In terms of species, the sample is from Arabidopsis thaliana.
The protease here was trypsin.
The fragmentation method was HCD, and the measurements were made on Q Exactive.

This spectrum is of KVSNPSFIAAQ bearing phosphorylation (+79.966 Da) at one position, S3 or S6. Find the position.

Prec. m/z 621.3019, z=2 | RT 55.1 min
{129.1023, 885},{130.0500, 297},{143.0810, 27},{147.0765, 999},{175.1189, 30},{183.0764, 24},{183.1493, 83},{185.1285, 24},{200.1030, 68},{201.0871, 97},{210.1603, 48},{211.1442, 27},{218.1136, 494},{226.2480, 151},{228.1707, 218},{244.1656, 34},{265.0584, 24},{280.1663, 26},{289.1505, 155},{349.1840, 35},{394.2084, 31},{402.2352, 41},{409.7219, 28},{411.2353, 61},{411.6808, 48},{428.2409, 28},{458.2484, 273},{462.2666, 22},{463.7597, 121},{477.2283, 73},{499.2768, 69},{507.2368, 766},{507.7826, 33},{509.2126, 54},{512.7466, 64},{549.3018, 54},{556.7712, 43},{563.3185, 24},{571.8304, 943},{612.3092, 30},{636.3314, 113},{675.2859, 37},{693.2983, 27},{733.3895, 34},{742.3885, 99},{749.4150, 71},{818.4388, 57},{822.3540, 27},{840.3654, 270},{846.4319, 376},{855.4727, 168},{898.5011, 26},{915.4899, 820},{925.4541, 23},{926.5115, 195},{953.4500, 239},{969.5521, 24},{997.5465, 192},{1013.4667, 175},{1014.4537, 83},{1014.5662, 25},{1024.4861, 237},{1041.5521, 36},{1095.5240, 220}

The modified residue is S3: KVS(ph)NPSFIAAQ. S3 fits b4+ at 509.2126, y6+ at 636.3314 and y7+ at 733.3895; the alternative, S6, fails to.

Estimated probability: 0.99
Ions assigned: 130.0500 y1-NH3+; 143.0810 int AA; 147.0765 y1+; 185.1285 int IA; 200.1030 y2-H2O+; 201.0871 y2-NH3+; 210.1603 b2-H2O+; 211.1442 b2-NH3+; 218.1136 y2+; 228.1707 b2+; 289.1505 y3+; 402.2352 y4+; 411.2353 b4-H3PO4+; 411.6808 b7-H2O++; 428.2409 b8-H3PO4++; 463.7597 b9-H3PO4++; 477.2283 b8++; 499.2768 b10-H3PO4++; 509.2126 b4+; 512.7466 b9++; 549.3018 y5+; 636.3314 y6+; 675.2859 b6-H2O+; 693.2983 b6+; 733.3895 y7+; 742.3885 b7-H3PO4+; 822.3540 b7-H2O+; 840.3654 b7+; 855.4727 b8-H3PO4+; 925.4541 a8+; 926.5115 b9-H3PO4+; 953.4500 b8+; 997.5465 b10-H3PO4+; 1024.4861 b9+; 1095.5240 b10+